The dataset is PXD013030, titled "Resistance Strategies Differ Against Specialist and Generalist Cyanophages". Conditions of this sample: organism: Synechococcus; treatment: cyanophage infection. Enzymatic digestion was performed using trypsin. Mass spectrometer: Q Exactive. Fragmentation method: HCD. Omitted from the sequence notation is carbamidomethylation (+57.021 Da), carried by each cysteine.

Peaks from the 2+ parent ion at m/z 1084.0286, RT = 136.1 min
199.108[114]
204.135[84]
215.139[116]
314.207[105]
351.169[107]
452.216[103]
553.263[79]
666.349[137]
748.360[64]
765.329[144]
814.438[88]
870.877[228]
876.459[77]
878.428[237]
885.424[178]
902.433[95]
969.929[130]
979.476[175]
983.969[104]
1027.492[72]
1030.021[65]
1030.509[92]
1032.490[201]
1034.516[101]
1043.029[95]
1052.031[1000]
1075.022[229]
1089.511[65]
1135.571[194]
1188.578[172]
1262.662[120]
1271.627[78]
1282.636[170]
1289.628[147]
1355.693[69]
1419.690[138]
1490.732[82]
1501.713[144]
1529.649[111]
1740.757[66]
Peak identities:
y2	204.135
y3	351.169
y4	452.216
y5	553.263
y6	666.349
y8	878.428
y9	979.476
y11	1135.571
y12	1282.636
y13	1419.690
y14	1490.732
y18++	902.433
y19++	983.969
y20++	1027.492
b8	748.360
b9	885.424
b10	1032.490
b11	1089.511
b12	1188.578
b13	1289.628
b15	1501.713
y13-CH4SO	1355.693
b13-H2O	1271.627
prec-CH4SO++	1052.031
prec-H2O++	1075.022
internal TP	199.108
internal LT	215.139
Peptide candidates:
1. ISYGGAQAHFGVTPDLTTM(ox)GK (confident, 99%)
Mods: oxidation on M19; Theoretical neutral mass: 2166.0416 Da; Bonds covered: 15 of 20; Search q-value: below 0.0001; Stretches of unproven order: G4-Q7, P14-D15, G20-K21